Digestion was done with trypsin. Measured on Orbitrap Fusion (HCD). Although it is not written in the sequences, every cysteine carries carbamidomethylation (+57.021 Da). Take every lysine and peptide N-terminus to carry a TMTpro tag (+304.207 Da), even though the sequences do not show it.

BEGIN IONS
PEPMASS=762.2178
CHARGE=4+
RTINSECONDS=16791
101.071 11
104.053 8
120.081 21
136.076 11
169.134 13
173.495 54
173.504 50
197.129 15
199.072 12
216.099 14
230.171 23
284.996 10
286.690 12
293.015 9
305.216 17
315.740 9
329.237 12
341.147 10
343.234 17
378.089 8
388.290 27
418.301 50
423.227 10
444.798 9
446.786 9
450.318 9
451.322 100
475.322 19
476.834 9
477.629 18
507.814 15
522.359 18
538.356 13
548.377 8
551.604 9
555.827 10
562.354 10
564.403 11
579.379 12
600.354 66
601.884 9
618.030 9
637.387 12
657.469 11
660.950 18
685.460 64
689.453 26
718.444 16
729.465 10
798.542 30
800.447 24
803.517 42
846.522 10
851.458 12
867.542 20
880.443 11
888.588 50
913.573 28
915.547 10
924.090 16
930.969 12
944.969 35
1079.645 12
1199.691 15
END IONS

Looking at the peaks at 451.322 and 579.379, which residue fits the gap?
The difference is 128.057, which corresponds to glutamine (Q), residue mass 128.059.

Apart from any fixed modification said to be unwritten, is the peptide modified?
Nope.

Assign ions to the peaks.
y(1) +K 451.322
y(2) +Q 579.379
y(5) +PVL 888.588
y(5)++ 444.798
y(6)++ +K 660.950
y(9)++ +GEV 803.517
y(10)++ +Q 867.542
y(11)++ +L 924.090
b(1) +I 418.301
b(2) +G 475.322
b(4) +PI 685.460
b(5) +L 798.542
b(6) +D 913.573
b(9) +TNA 1199.691
b(15)++ 1079.645
y(2)-NH3 562.354
a(4) 657.469
GEVK internal 718.444
immonium Q 101.071
whole tag 305.216

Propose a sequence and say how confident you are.
* IGPILDTNALQGEVKPVLQK, firm